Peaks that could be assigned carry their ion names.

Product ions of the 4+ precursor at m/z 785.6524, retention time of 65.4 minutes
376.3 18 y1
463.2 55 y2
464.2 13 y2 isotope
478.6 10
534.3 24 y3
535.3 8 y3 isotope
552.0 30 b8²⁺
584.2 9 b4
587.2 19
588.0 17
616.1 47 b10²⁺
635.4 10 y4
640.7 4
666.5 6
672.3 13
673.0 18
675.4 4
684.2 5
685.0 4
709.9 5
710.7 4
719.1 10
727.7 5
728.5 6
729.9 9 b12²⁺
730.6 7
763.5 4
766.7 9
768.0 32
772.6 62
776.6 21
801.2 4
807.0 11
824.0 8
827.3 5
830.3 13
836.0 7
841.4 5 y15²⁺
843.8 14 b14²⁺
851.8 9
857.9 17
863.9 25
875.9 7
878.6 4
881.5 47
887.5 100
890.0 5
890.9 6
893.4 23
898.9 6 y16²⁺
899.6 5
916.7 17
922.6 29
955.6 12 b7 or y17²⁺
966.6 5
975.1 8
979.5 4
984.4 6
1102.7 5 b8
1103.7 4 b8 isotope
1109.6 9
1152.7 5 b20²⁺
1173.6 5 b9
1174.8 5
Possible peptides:
  [TMT6plex]-ALGLDQQFAGLDLNSSDNQSGGSTASK[TMT6plex], probability 0.99
Modifications: a TMT 6/10/11-plex tag on the N-terminus and a TMT 6/10/11-plex tag on K27 | Molecular formula: C126[13C]8H217N35[15N]2O49 | Monoisotopic mass: 3138.5835 Da | Explained intensity: 30% | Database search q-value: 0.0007 | Protein match: ATP-dependent RNA helicase DDX3X (DDX3X, O00571) | Protein positions: 9-35 | Protein's organism: Homo sapiens | Peptide ends: one end was not made by the enzyme | Stretches of unproven order: A1-L4, D5-F8, L13-N14, S15-S20, G21-S23

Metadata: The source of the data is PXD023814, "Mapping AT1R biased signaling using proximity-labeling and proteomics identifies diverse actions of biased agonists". Sample from Homo sapiens. The proteins underwent trypsin digestion. How were the ions fragmented? By CID. MS2 resolution: low (0.5 m/z tolerance).